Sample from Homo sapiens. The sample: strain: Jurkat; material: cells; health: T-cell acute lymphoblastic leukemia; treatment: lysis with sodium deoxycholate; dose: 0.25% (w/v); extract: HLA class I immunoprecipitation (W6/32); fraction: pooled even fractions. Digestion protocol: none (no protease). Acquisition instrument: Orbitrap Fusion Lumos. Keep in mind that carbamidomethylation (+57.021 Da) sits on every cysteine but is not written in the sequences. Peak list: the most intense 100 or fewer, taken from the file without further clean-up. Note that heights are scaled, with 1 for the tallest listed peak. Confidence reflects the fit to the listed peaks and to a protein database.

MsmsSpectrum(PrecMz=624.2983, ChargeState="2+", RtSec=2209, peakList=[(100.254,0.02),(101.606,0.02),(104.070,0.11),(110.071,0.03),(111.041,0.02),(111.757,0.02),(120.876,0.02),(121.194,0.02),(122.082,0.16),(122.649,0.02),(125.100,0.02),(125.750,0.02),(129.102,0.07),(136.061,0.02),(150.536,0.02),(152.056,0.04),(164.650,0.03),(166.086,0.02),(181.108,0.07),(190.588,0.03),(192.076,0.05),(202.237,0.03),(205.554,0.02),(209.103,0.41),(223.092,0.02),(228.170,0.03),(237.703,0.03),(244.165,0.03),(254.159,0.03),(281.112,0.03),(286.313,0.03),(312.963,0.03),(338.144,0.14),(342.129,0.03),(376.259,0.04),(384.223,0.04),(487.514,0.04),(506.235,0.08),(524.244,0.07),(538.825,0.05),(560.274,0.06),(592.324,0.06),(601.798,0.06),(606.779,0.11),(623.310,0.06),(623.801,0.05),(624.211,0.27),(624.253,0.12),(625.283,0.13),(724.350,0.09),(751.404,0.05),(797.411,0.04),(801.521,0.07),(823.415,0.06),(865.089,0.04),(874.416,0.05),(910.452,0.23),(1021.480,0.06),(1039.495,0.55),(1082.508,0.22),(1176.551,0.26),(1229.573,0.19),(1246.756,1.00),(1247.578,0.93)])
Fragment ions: 110.071 = immonium H | 166.086 = y(1) | 181.108 = a(2) | 209.103 = b(2) | 281.112 = y(2) | 338.144 = b(3) | 506.235 = b(5)-H2O | 524.244 = b(5) | 724.350 = y(6) | 751.404 = b(7) | 823.415 = y(7) | 910.452 = y(8) | 1021.480 = y(9)-H2O | 1039.495 = y(9) | 1082.508 = b(10) | 1176.551 = y(10)
Leading candidate: AHESVVKSEDF
Confidence: 99%
Modified residues: none
Monoisotopic mass: 1246.5830 Da
Error: -0.7 ppm
Cleavages seen: 8 of 10
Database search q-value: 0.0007
From protein: Cytochrome c oxidase subunit 4 isoform 1, mitochondrial (COX4I1, P13073)
Position in protein: 23-33
Observed mass: 1246.582 Da